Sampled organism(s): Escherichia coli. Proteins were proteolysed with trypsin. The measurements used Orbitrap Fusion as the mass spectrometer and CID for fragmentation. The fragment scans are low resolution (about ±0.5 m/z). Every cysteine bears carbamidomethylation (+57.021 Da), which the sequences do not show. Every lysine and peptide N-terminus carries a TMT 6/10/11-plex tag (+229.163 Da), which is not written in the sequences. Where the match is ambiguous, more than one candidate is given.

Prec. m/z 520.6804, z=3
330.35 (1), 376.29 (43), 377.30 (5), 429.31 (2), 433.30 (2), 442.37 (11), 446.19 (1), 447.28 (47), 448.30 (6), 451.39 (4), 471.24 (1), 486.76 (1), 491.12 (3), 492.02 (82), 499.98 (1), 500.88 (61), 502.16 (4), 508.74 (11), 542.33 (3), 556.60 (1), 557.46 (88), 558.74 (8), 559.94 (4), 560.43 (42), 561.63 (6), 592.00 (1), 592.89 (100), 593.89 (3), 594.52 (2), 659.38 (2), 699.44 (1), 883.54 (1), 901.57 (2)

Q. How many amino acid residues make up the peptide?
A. Residue count: 11.

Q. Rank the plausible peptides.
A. LTAAITTVLAK, secure, 99%

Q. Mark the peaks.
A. 376.29 = y1 | 377.30 = y1+i | 429.31 = y2-18 | 442.37 = b7-18^2 | 447.28 = y2 | 448.30 = y2+i | 451.39 = b7^2 | 492.02 = b8-18^2 | 500.88 = b8^2 | 542.33 = y3-18 | 557.46 = b9^2 | 558.74 = y9^2 | 560.43 = y3 | 592.89 = b10^2 | 699.44 = b5 | 901.57 = b7

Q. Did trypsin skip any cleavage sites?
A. None present.

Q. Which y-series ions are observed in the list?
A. y1, y2, y3 and y9.

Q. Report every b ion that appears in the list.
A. b5, b7, b8, b9 and b10.